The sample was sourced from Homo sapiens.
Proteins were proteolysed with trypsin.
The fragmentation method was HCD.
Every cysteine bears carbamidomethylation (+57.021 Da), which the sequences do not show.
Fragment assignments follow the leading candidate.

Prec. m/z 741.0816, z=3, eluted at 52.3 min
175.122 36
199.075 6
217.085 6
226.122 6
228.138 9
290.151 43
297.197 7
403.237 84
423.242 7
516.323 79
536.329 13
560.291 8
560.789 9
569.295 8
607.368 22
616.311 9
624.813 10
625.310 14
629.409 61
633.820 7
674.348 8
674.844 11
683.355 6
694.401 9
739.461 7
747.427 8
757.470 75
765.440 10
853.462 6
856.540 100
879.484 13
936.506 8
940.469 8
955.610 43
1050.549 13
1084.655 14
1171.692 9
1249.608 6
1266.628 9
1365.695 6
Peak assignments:
y1	175.122
y2	290.151
y3	403.237
y4	516.323
y5	629.409
b4	423.242
b5	536.329
b6	607.368
b7	694.401
b8	765.440
b9	879.484
b10	936.506
b11	1050.549
b12++	569.295
b13	1266.628
b13++	633.820
b14	1365.695
b14++	683.355
b8-H2O	747.427
b12-H2O++	560.291
b13-NH3	1249.608
b13-H2O++	624.813
b13-NH3++	625.310
b14-H2O++	674.348
b14-NH3++	674.844
int(SE-H2O)	199.075
int(SE)	217.085
b12-H2O++ 13C	560.789
Call: TALHLASANGNSEVVKLLLDR
Confidence in the match: high, 99%
Other possibilities: none close
Mods: none; Molecular formula: C96H165N29O31; Error: +0.2 ppm; Observed mass: 2220.223 Da; Order not fixed by the main ion series: T1-H4, V15-K16